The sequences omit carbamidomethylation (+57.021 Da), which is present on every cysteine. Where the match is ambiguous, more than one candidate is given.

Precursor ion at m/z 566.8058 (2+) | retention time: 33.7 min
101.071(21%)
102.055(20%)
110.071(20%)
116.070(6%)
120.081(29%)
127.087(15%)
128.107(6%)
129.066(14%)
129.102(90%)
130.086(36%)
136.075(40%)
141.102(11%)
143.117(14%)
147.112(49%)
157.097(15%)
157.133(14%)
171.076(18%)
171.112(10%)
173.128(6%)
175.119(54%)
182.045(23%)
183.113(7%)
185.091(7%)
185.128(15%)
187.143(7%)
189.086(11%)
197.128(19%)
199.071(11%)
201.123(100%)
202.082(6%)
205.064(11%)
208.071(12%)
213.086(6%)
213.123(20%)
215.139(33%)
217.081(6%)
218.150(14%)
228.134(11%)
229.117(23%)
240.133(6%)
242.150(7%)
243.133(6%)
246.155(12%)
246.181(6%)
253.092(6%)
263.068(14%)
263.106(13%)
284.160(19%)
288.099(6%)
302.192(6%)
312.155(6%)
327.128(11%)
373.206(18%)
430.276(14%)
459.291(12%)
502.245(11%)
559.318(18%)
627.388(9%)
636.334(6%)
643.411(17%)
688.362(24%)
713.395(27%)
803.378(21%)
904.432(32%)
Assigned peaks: {"y(1)": 147.112, "y(2)": 218.150, "y(4)": 459.291, "y(6)": 643.411, "b(2)": 263.068, "y(1)-H2O": 129.102, "y(1)-NH3": 130.086, "y(2)-NH3": 201.123, "b(2)-CH4SO": 199.071, "b(3)-CH4SO": 327.128, "imm(Q)": 101.071}
Proposed peptide: DM[+15.9949]QVAILQAK (prob. 0.99)
Formula: C48H85N13O16S
Calculated monoisotopic mass: 1131.5958 Da
Precursor mass error: +1.1 ppm
Intensity explained: 32%
Backbone bonds with an ion: 5 of 9
Taxon: Phaeodactylum tricornutum
Measured neutral mass: 1131.597 Da
Residues the ladder does not order: D1-M2, Q3-V4, A5-I6, L7-Q8

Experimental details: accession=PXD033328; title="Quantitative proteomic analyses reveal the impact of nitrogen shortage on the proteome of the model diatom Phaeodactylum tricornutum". Sample source (organism): Phaeodactylum tricornutum. Conditions of this sample: strain: Pt1 CCMP2561; material: cells; time: 7 days. Peptides were generated by digestion with trypsin. MS2 spectra: HCD, acquired on Q Exactive HF.